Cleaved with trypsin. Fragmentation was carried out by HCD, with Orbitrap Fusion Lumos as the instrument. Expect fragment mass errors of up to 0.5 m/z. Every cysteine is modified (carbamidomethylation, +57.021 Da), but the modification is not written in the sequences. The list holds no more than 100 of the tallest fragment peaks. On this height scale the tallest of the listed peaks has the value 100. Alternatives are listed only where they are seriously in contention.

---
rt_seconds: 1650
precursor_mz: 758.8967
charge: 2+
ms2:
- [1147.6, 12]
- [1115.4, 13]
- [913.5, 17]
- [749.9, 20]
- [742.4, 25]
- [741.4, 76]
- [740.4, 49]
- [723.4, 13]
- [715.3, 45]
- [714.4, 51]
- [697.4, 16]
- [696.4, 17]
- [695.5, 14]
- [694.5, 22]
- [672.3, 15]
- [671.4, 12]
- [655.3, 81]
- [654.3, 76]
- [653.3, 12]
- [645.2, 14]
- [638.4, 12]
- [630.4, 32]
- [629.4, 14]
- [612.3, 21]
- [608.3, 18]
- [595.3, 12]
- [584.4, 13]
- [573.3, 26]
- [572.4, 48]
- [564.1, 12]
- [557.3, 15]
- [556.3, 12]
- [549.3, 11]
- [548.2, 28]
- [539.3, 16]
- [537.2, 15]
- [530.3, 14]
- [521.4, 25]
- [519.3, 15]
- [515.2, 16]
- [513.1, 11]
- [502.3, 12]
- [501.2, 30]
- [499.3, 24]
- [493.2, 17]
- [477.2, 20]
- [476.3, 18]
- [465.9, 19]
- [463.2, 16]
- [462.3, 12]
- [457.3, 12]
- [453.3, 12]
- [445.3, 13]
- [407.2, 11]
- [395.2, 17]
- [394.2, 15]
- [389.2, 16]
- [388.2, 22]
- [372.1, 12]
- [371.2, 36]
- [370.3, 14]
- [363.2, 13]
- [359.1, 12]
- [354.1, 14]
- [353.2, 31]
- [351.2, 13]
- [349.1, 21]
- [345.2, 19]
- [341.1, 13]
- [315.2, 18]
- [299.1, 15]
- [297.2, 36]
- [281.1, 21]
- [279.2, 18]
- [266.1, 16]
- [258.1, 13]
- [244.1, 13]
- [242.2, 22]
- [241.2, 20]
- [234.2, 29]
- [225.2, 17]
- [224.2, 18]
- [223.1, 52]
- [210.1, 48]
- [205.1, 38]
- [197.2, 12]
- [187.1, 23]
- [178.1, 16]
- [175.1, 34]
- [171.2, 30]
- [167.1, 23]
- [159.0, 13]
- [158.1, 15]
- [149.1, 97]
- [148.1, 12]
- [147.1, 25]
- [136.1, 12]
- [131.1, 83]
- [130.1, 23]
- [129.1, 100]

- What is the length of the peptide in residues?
  Length: 12 residues.

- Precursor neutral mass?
  1515.779 Da. Working: subtract the proton mass 1.00728 from the m/z, then multiply by 2.

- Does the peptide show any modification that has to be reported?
  Nope.

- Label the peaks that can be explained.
  y1 +K (147.1), y2 +S (234.2), y3 +E (363.2), y4 +L (476.3), y6 +HQ (741.4), y6 2+ (371.2), y9 +DYQ (1147.6), y10 2+ +Q (638.4), b2 +KL (242.2), b3 +Q (370.3), b7 (913.5), y1-H2O (129.1), y3-H2O (345.2), b3-NH3 (353.2), b5-H2O (630.4), a4 or b7 2+ (457.3), precursor-H2O 2+ (749.9), imm. Y (136.1), y6 iso1 (742.4)

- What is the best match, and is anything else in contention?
  KLQDYQHQLESK - 99%

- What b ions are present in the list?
  b2, b3 and b7.